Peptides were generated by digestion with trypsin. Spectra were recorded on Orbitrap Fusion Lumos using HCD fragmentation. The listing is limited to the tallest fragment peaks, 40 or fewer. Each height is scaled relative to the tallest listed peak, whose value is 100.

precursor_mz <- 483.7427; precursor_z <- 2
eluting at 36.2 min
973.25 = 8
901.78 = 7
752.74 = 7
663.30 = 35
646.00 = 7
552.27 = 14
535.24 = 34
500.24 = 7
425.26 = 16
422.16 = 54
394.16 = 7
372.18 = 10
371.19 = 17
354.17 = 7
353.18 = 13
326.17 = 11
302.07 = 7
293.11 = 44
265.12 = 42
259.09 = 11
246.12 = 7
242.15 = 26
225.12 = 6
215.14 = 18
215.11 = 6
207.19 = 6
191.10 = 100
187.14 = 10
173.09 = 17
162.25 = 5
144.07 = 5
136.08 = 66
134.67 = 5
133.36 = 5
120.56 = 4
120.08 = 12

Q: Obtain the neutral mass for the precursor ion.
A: Result 965.471 Da; calc: (m/z − 1.00728) × 2.

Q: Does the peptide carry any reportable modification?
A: No.

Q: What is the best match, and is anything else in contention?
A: YEELQITA
Confidence: 98%

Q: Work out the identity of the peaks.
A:
y(2)	191.10
b(2)	293.11
b(3)	422.16
b(4)	535.24
b(5)	663.30
y(2)-18	173.09
a(2)	265.12
a(3)	394.16
internal IT-28	187.14
internal IT	215.14
internal LQ	242.15
internal EE	259.09
internal ELQ-18	353.18
internal EEL-18	354.17
internal ELQ	371.19
internal EEL	372.18
internal EELQ	500.24
imm. Y	136.08

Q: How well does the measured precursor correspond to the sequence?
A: Error in ppm: +0.3 (calculated m/z 483.7426).

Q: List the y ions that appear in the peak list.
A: y2.

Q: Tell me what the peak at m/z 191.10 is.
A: m/z 191.10 is y(2): the last 2 residues (TA), charge 1+.